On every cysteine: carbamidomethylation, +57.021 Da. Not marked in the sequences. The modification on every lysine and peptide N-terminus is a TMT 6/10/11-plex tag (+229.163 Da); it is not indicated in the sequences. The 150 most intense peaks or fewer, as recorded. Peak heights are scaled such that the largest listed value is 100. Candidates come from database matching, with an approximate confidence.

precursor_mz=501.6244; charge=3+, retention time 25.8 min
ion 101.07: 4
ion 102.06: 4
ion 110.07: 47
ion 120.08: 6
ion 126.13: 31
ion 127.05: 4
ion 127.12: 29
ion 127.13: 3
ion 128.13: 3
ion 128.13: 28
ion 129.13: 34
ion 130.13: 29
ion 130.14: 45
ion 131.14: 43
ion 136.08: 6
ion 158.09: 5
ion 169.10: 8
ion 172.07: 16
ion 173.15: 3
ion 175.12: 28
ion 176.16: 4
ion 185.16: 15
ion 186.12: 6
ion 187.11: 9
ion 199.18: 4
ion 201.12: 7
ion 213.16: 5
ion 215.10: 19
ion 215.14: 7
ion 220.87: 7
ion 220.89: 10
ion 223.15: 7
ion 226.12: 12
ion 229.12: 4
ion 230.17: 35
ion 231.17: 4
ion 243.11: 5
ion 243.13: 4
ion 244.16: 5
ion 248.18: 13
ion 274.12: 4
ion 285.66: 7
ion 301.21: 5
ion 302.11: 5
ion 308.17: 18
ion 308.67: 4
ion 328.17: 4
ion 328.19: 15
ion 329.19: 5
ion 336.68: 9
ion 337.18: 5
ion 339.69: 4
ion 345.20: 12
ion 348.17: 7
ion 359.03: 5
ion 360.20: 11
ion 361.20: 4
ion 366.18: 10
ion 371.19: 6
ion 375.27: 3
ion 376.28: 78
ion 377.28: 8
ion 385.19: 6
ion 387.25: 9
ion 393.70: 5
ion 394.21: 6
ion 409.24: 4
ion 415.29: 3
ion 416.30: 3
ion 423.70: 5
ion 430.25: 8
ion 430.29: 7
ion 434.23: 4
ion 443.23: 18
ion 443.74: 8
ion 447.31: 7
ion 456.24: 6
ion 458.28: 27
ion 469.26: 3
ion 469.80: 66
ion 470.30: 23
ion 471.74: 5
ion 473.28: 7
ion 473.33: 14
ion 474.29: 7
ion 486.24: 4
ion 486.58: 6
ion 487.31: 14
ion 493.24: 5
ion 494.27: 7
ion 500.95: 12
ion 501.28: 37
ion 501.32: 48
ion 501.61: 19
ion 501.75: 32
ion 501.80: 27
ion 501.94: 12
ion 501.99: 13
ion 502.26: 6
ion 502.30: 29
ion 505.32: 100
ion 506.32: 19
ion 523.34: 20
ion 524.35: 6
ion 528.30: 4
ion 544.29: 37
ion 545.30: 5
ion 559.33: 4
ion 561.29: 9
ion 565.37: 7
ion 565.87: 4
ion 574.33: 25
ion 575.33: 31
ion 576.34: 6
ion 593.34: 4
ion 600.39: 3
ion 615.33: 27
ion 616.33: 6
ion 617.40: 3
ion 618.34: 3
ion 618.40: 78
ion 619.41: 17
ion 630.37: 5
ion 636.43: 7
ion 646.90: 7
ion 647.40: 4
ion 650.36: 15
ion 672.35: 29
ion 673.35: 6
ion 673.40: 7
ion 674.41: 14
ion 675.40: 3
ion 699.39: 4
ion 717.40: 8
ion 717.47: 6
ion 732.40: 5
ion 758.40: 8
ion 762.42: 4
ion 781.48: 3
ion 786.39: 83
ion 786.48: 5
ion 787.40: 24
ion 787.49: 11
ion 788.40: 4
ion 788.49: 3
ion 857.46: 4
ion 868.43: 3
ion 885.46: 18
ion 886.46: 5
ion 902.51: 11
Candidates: {"AENAGNVLEK": "confident"}
PTMs: only the fixed ones
Elemental formula: C59[13C]8H113N15[15N]2O21
Intensity explained: 44%
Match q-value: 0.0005
Observed mass: 1501.851 Da
Order taken from the database: none
Peak labels: imm E at 102.06, tag reporter at 126.13, tag reporter at 127.12, tag reporter at 127.13, tag reporter at 128.13, tag reporter at 128.13, tag reporter at 129.13, tag reporter at 130.13, tag reporter at 130.14, tag reporter at 131.14, intact tag at 230.17, intact tag isotope at 231.17, internal NAG at 243.11, y2-H2O++ at 244.16, b1 at 301.21, y1 at 376.28, y1 isotope at 377.28, b2 at 430.25, internal NVLE at 456.24, y2-H2O at 487.31, y2 at 505.32, y2 isotope at 506.32, b3 at 544.29, b3 isotope at 545.30, y3-H2O at 600.39, b4 at 615.33, b4 isotope at 616.33, y3 at 618.40, y3 isotope at 619.41, b5 at 672.35, b5 isotope at 673.35, y4 at 717.47, a6 at 758.40, b6 at 786.39, b6 isotope at 787.40, b6 2nd isotope at 788.40, a7 at 857.46, b7-NH3 at 868.43, b7 at 885.46, b7 isotope at 886.46

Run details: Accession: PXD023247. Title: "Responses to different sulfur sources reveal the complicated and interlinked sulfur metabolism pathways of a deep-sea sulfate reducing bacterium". The material is from Oceanidesulfovibrio marinus. The protease here was trypsin. Fragmentation: HCD; instrument: Q Exactive Plus.